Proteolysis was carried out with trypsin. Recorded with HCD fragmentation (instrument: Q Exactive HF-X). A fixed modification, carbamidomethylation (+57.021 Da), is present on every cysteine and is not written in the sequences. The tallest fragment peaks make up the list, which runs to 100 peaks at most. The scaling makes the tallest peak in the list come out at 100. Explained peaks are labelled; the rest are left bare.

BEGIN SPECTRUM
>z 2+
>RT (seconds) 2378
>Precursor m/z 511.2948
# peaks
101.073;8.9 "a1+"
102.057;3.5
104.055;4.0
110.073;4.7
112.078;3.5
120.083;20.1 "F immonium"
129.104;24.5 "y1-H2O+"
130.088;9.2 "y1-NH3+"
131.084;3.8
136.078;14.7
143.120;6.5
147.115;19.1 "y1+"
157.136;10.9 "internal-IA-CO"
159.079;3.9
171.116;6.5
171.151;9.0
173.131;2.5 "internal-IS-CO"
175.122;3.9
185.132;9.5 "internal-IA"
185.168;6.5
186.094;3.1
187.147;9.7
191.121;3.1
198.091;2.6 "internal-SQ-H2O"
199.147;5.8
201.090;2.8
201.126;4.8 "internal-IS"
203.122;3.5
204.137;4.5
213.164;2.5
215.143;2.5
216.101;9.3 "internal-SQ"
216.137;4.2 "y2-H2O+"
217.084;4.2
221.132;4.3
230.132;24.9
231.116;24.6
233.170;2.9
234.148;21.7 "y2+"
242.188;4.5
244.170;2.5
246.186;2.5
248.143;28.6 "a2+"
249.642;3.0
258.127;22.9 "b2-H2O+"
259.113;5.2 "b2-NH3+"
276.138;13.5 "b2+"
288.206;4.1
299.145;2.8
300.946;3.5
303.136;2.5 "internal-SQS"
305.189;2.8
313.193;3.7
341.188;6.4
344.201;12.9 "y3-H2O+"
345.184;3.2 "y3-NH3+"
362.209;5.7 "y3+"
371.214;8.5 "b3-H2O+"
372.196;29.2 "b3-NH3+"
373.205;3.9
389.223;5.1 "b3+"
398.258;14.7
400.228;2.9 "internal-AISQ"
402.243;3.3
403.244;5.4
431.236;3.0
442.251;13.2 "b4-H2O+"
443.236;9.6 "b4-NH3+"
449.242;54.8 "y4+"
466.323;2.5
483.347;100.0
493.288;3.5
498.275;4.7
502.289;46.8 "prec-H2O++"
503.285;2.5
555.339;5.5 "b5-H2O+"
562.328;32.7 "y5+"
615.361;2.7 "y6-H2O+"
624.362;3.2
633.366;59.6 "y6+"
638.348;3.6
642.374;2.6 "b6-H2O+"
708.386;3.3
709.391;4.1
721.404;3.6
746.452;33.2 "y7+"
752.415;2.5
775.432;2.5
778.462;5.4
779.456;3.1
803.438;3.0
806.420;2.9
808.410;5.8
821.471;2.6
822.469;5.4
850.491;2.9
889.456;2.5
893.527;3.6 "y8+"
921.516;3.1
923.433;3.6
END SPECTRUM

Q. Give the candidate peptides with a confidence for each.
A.
* QFIAISQSK - 0.99

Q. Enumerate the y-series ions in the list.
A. y1, y2, y3, y4, y5, y6, y7 and y8.

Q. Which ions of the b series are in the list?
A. b2 and b3.

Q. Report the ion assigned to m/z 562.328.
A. m/z 562.328 is assigned as y5+, that is, the last 5 residues (ISQSK), charge 1+.

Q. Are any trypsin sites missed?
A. Missed cleavages: none.